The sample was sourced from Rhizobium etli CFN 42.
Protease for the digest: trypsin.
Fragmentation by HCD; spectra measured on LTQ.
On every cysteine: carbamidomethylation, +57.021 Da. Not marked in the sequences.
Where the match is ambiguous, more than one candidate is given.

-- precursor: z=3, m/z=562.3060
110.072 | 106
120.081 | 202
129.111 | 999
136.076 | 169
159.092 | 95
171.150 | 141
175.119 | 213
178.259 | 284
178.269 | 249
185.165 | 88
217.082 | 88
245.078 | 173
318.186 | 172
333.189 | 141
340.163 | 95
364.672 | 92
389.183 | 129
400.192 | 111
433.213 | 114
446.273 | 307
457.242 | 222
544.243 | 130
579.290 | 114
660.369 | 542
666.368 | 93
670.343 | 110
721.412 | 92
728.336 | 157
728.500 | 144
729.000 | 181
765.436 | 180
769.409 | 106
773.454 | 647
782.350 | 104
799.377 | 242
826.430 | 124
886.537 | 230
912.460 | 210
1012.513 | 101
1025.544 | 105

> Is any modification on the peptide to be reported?
None.

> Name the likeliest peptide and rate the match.
GPYAPNQAILVDLASR
Certainty: confident
Other contenders: none

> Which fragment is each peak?
imm. Y 136.076
y(1) 175.119
y(3) 333.189
int PNQ 340.163
b(4) 389.183
y(4) 446.273
y(6) 660.369
b(7) 728.336
y(7) 773.454
b(8)-NH3 782.350
b(8) 799.377
y(8) 886.537
b(9) 912.460
b(10) 1025.544

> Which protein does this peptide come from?
Ferredoxin oxidase protein (RHE_PD00292, Q8KLH4), residues 71 to 86.